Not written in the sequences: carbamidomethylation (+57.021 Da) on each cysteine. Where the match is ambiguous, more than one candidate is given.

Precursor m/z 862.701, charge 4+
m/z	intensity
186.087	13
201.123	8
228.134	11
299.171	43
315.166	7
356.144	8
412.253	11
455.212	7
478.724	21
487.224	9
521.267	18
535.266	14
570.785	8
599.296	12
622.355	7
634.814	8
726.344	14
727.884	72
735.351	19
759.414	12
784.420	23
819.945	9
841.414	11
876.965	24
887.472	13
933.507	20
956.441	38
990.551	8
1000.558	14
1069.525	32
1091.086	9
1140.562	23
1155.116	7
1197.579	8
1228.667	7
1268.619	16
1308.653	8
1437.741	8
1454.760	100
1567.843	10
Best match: TNDRPSIGN[Deamidated]LAGANSLLNALPEEVIQHTFNLK [secure, 98%]
Mods: deamidation on N9
Elemental formula: C150H243N43O50
Explained intensity: 93%
Backbone bonds with an ion: 18 of 31
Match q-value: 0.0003
Observed mass: 3446.775 Da
Matched peaks:
* 622.355 = y5
* 759.414 = y6 +H
* 887.472 = y7 +Q
* 1000.558 = y8 +I
* 1228.667 = y10 +EV
* 1454.760 = y12 +PE
* 727.884 = y12^2
* 1567.843 = y13 +L
* 784.420 = y13^2
* 819.945 = y14^2 +A
* 876.965 = y15^2 +N
* 933.507 = y16^2 +L
* 487.224 = b4
* 841.414 = b8
* 956.441 = b9 +N[Deamidated]
* 478.724 = b9^2
* 1069.525 = b10 +L
* 535.266 = b10^2
* 1140.562 = b11 +A
* 570.785 = b11^2
* 1197.579 = b12 +G
* 599.296 = b12^2
* 1268.619 = b13 +A
* 634.814 = b13^2
* 735.351 = b15^2 +NS
* 1437.741 = y12-NH3
* 726.344 = b15-H2O^2
* 186.087 = AN internal
* 201.123 = SI internal
* 228.134 = LN internal
* 299.171 = LNA internal
* 315.166 = NSL internal
* 356.144 = PEE internal
* 412.253 = LLNA internal
* 455.212 = PEEV internal

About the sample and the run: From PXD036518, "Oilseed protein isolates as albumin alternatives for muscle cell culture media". Recorded for this sample: organism: Glycine max; material: soybean protein isolate; extract: alkaline extraction, acid precipitation, soluble at pH 7.2, ultrafiltration 3 kDa. The peptides come from proteins digested with trypsin. Which instrument and fragmentation? Orbitrap Exploris 480 and HCD.